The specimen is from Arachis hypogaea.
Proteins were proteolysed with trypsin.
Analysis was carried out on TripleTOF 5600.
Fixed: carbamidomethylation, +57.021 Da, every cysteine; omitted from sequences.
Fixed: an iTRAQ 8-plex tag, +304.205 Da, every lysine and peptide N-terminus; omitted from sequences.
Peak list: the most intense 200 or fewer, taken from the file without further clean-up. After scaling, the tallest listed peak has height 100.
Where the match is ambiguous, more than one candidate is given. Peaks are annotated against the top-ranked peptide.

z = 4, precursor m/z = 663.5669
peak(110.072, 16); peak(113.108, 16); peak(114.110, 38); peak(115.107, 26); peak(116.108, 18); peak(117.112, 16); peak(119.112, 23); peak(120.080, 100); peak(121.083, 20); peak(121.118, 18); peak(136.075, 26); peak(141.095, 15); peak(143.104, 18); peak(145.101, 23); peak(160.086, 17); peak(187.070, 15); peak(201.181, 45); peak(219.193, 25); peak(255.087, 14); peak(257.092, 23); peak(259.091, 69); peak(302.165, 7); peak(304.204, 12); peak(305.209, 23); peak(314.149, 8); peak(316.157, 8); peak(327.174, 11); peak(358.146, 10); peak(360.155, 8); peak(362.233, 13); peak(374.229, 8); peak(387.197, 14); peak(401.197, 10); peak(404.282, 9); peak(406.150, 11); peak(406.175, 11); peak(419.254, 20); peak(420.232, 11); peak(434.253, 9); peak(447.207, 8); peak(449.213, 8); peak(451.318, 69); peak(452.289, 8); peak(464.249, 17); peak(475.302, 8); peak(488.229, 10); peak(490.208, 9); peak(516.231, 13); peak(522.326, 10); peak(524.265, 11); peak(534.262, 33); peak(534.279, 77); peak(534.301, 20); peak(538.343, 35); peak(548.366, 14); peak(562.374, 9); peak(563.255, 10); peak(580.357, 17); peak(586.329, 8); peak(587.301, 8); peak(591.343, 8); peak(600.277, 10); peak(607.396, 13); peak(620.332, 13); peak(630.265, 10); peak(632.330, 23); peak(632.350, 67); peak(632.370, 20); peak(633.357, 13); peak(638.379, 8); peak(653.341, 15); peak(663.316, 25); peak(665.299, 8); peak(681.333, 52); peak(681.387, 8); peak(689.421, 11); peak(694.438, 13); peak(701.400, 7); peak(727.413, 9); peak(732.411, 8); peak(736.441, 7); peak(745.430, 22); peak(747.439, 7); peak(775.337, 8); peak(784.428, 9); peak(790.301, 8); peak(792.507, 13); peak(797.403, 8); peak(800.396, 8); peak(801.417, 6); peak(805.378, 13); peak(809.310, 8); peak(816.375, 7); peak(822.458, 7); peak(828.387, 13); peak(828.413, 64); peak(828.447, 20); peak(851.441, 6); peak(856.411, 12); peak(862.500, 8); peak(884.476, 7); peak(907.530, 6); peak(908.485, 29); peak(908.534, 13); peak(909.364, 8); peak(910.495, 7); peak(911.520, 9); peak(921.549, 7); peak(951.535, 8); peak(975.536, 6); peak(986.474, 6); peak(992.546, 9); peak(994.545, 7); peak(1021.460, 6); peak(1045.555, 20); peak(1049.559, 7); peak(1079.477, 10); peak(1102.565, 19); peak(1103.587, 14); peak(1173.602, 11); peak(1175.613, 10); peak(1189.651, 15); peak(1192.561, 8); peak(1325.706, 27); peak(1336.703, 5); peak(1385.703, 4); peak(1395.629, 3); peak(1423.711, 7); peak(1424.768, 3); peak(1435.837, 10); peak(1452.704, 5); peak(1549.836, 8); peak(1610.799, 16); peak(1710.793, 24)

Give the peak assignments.
mz,ion
464.249,y4
632.350,y6
745.430,y7
908.485,y8
1045.555,y9
1102.565,y10
1173.602,y11
587.301,y11^2
1336.703,y12
1423.711,y13
805.378,y15^2
1710.793,y16
419.254,b1
534.279,b2
681.333,b3
828.413,b4
653.341,a3
316.157,internal PAF
358.146,internal GHY
387.197,internal PAFA
401.197,internal ITGE
110.072,imm H
136.075,imm Y
305.209,cleaved tag
113.108,tag reporter
114.110,tag reporter
115.107,tag reporter
116.108,tag reporter
117.112,tag reporter
119.112,tag reporter
121.118,tag reporter
633.357,y6 M+1
1103.587,y10 M+1

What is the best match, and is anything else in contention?
NDFFITGESYAGHYIPAFAAR
Confidence: 99%
Runners-up: none found